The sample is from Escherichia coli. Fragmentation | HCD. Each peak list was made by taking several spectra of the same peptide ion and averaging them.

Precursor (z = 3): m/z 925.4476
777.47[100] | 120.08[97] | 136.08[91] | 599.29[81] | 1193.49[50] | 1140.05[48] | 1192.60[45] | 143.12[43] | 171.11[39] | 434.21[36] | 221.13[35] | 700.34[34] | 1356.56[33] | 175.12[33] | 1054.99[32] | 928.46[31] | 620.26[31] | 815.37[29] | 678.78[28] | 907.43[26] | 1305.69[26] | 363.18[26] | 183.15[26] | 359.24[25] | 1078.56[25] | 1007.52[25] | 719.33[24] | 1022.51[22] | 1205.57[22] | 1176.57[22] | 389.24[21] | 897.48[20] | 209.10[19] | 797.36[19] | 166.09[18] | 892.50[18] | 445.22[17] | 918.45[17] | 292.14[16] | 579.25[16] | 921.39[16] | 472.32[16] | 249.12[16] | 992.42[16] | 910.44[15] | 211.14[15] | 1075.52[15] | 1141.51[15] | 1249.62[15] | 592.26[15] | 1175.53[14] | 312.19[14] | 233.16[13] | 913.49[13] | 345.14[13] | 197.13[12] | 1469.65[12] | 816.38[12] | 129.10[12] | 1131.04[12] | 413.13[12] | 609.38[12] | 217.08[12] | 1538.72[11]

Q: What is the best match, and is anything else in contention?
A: {"Q(pyro)GQWHVSDASNYLLNADDPAHIALR": "99%"}

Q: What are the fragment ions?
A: 136.08 [imm(Y)] | 175.12 [y1] | 359.24 [y3] | 389.24 [y7^2+] | 472.32 [y4] | 592.26 [a5] | 609.38 [y5] | 620.26 [b5] | 678.78 [b12^2+] | 719.33 [b6] | 777.47 [y7] | 892.50 [y8] | 921.39 [b8] | 992.42 [b9] | 1007.52 [y9] | 1078.56 [y10] | 1192.60 [y11] | 1193.49 [b11] | 1305.69 [y12] | 1356.56 [b12] | 1469.65 [b13]

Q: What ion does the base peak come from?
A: m/z 777.47 is labelled y7, which refers to the last 7 residues (PAHIALR), charge 1+.

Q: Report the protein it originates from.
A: D-alanine--D-alanine ligase A (ddlA, P0A6J8), residues 46 to 70.

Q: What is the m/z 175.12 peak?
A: Ion y1 is the peak at m/z 175.12: the last residue (R), charge 1+.